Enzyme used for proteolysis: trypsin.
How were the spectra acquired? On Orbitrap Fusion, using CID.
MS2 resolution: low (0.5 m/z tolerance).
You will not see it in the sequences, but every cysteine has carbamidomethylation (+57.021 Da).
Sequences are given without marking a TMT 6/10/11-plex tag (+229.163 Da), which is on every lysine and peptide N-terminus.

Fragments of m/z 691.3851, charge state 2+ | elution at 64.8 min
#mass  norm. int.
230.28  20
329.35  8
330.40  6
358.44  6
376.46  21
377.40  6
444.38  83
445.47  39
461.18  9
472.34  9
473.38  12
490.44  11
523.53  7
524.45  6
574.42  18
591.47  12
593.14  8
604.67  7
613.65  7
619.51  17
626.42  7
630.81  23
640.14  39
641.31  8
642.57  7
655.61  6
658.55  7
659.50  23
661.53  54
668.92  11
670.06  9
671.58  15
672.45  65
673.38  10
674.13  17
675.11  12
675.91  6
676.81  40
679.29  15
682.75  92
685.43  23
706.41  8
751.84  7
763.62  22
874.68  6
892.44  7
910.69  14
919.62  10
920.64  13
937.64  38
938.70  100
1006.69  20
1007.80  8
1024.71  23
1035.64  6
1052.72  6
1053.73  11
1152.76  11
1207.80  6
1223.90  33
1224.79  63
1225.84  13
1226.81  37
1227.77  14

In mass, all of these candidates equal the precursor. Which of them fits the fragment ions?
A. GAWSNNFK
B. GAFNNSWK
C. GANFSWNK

GANFSWNK, candidate C. How many b and y ions does each candidate match? 6 for A, 6 for B and 12 for C.

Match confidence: firm, 99%
Labelled peaks: {"precursor-H2O²⁺": 682.75, "a3": 444.38, "y6": 1024.71, "y3-NH3": 659.50, "y4": 763.62, "y1": 376.46, "b7": 1006.69, "b4": 619.51, "y5": 910.69, "a4": 591.47, "y2-NH3": 473.38, "y2": 490.44, "b3": 472.34, "b5": 706.41, "b7+i": 1007.80, "y3-H2O": 658.55, "y1+i": 377.40, "b6-H2O": 874.68}